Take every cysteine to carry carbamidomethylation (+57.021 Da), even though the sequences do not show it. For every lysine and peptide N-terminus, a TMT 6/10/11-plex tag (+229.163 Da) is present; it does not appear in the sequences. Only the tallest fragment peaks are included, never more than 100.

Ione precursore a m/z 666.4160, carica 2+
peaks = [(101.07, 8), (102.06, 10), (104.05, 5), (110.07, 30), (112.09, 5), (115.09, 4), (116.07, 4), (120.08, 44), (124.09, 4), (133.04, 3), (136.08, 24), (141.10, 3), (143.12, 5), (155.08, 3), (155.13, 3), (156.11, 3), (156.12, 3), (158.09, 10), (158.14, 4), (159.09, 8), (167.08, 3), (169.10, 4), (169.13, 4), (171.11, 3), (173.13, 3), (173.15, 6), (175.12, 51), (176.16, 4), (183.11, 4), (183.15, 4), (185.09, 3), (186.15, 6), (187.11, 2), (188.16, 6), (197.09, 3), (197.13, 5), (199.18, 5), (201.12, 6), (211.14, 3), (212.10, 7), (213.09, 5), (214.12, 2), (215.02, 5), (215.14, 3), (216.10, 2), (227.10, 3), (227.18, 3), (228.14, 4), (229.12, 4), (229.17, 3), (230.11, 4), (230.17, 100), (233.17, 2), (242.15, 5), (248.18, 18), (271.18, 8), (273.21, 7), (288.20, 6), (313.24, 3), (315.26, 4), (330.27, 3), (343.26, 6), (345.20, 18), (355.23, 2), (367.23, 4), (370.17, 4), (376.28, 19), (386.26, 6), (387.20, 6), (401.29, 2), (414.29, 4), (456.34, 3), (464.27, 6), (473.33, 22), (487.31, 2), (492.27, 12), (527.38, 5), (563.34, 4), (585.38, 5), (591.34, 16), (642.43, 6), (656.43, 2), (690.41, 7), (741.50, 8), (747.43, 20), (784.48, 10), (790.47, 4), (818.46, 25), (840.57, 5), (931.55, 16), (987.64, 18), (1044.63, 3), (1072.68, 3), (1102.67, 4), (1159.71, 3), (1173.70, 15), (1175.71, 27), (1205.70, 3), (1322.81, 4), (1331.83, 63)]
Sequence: DFVVGALILR
Probability correct: 99%
Modifications: only the fixed ones; Elemental formula: C60[13C]4H107N14[15N]O15; Monoisotopic mass: 1330.8176 Da; Cleavages seen: 9 of 9; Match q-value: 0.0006
Fragment annotation:
- 175.12: y1
- 288.20: y2
- 401.29: y3
- 642.43: y6
- 741.50: y7
- 840.57: y8
- 987.64: y9
- 345.20: b1
- 492.27: b2
- 591.34: b3
- 690.41: b4
- 747.43: b5
- 818.46: b6
- 931.55: b7
- 1044.63: b8
- 158.09: y1-NH3
- 271.18: y2-NH3
- 464.27: a2
- 563.34: a3
- 790.47: a6
- 1331.83: p
- 228.14: internal VGA
- 242.15: internal GAL
- 355.23: internal GALI
- 112.09: immonium R-NH3
- 120.08: immonium F
- 230.17: intact tag

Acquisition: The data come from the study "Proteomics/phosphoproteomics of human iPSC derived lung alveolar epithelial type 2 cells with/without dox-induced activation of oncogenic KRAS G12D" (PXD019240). The sample derives from Homo sapiens. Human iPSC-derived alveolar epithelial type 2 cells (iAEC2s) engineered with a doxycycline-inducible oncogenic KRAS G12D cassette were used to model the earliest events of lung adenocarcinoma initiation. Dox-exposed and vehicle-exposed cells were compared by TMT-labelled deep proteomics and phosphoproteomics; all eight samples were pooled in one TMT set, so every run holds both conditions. Sample conditions: strain: iPSC line with NKX2-1 GFP and SFTPC tdTomato reporters; material: iPSC-derived alveolar epithelial type 2 cells; genotype: doxycycline-inducible KRAS G12D in AAVS1; extract: whole proteome; tmt mix: doxycycline vs vehicle. The peptides result from digestion with trypsin. Tandem mass spectra were obtained on Q Exactive HF-X. Multiply charged fragments may be listed at their singly charged m/z, since the data were charge-deconvoluted.